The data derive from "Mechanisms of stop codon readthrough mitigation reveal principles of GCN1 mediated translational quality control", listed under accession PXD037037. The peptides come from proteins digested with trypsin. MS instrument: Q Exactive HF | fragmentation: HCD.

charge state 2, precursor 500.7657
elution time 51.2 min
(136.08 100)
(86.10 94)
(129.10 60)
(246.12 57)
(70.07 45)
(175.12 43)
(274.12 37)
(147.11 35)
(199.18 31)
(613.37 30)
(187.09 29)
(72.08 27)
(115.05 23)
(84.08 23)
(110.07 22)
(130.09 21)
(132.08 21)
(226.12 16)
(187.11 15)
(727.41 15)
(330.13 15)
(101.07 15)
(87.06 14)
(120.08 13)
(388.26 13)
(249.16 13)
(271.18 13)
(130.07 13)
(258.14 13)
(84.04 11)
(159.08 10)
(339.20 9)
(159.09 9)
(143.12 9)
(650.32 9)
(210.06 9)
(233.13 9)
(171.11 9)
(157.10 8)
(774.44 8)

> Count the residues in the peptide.
Its length is 8 residues.

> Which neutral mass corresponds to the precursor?
999.517 Da, found by subtracting 1.00728 from the m/z and multiplying the difference by 2.

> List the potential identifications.
SWNPQLQK
Chance of being right: 99%
Not ruled out: none

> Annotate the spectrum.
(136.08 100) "n/a"
(86.10 94) "Imm-L/I"
(129.10 60) "y1-18"
(246.12 57) "a2"
(70.07 45) "Imm-P"
(175.12 43) "n/a"
(274.12 37) "b2"
(147.11 35) "y1"
(199.18 31) "n/a"
(613.37 30) "y5"
(187.09 29) "n/a"
(72.08 27) "n/a"
(115.05 23) "n/a"
(84.08 23) "Imm-K-17"
(110.07 22) "n/a"
(130.09 21) "y1-17"
(132.08 21) "n/a"
(226.12 16) "n/a"
(187.11 15) "n/a"
(727.41 15) "y6"
(330.13 15) "n/a"
(101.07 15) "Imm-Q"
(87.06 14) "Imm-N"
(120.08 13) "n/a"
(388.26 13) "y3"
(249.16 13) "n/a"
(271.18 13) "n/a"
(130.07 13) "n/a"
(258.14 13) "y2-17"
(84.04 11) "Imm-Q-17"
(159.08 10) "n/a"
(339.20 9) "int(PQL)"
(159.09 9) "Imm-W"
(143.12 9) "n/a"
(650.32 9) "n/a"
(210.06 9) "n/a"
(233.13 9) "n/a"
(171.11 9) "n/a"
(157.10 8) "n/a"
(774.44 8) "n/a"

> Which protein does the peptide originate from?
EGF-like domain-containing protein (kola-5, Q9XUF9, Caenorhabditis elegans), residues 432 to 439.